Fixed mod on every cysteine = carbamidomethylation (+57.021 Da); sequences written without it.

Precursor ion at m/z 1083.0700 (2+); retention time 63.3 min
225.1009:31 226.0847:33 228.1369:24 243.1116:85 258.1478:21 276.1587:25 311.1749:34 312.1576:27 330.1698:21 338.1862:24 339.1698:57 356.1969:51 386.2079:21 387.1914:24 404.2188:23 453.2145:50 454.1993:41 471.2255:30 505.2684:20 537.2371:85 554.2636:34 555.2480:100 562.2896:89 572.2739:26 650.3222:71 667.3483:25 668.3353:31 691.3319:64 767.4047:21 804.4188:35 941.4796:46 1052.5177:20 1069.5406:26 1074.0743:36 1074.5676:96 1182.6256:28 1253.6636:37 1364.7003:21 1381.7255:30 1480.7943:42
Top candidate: QNLDTIVQAIQHIEGTQEK
ID confidence: 99%
Alternatives: none
Modifications: none
Chemical formula: C92H153N27O33
Monoisotopic mass: 2164.1124 Da
Source protein: Transcription factor AP-4 (TFAP4, Q01664)
Location: 267-285
Protein's organism: Homo sapiens
Residues the ladder does not order: Q1-N2, E18-K19
Fragment matches: 225.1009 (b2-H2O), 226.0847 (b2-NH3), 228.1369 (internal-NL), 243.1116 (b2), 258.1478 (y2-H2O), 276.1587 (y2), 312.1576 (internal-LDT-H2O), 330.1698 (internal-LDT), 338.1862 (b3-H2O), 339.1698 (b3-NH3), 356.1969 (b3), 386.2079 (y3-H2O), 387.1914 (y3-NH3), 404.2188 (y3), 453.2145 (b4-H2O), 454.1993 (b4-NH3), 471.2255 (b4), 505.2684 (y4), 554.2636 (b5-H2O), 555.2480 (b5-NH3), 562.2896 (y5), 572.2739 (b5), 667.3483 (b6-H2O), 668.3353 (b6-NH3), 691.3319 (y6), 767.4047 (b7-NH3), 804.4188 (y7), 941.4796 (y8), 1052.5177 (y9-NH3), 1069.5406 (y9), 1074.0743 (parent-H2O++), 1074.5676 (parent-NH3++), 1182.6256 (y10), 1253.6636 (y11), 1364.7003 (y12-NH3), 1381.7255 (y12), 1480.7943 (y13)

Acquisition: Derived from Homo sapiens. The proteins were cleaved with trypsin. MS2 fragmentation method: HCD.